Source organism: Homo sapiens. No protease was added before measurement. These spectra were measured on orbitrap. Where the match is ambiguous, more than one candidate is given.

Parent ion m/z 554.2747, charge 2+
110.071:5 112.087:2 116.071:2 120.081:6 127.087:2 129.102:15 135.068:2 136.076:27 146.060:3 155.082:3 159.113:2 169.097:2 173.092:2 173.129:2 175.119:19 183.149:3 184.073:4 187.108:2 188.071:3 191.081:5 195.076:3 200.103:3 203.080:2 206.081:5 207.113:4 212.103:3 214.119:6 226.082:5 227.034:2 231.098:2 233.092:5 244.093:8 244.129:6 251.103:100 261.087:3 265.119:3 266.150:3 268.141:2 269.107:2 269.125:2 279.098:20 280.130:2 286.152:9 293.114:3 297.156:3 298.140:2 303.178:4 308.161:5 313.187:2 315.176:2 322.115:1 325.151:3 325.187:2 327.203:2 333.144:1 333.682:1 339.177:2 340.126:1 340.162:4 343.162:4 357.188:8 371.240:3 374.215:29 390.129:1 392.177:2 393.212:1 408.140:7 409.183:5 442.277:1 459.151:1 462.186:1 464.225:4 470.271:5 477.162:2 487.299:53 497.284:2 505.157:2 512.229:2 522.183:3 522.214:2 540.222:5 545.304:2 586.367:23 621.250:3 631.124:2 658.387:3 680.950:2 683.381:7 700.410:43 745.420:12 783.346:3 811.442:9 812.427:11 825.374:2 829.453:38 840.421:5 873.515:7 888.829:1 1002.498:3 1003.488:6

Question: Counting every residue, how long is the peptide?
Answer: The peptide is 9 residues long.

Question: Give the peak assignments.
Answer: 175.119 = y1+, 303.178 = y2+, 374.215 = y3+, 487.299 = y4+, 586.367 = y5+, 700.410 = y6+, 829.453 = y7+, 279.098 = b2+, 408.140 = b3+, 522.183 = b4+, 621.250 = b5+, 286.152 = y2-NH3+, 357.188 = y3-NH3+, 470.271 = y4-NH3+, 683.381 = y6-NH3+, 811.442 = y7-H2O+, 812.427 = y7-NH3+, 261.087 = b2-H2O+, 390.129 = b3-H2O+, 505.157 = b4-NH3+, 251.103 = a2+, 200.103 = internal-AQ, 214.119 = internal-NV, 226.082 = internal-EN-H2O, 244.093 = internal-EN, 265.119 = internal-YE-CO, 293.114 = internal-YE, 313.187 = internal-IAQ, 325.151 = internal-ENV-H2O, 327.203 = internal-NVI, 343.162 = internal-ENV, 112.087 = immonium R-NH3, 136.076 = immonium Y

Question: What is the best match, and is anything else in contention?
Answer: DYENVIAQR
Confidence in the match: 0.99

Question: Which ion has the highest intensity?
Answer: The signal at m/z 251.103 is annotated a2+: the first 2 residues (DY), charge 1+, minus CO.

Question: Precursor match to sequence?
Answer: -0.7 ppm, based on a calculated m/z of 554.2751.

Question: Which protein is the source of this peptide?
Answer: Dedicator of cytokinesis protein 11 (DOCK11, Q5JSL3), residues 44 to 52.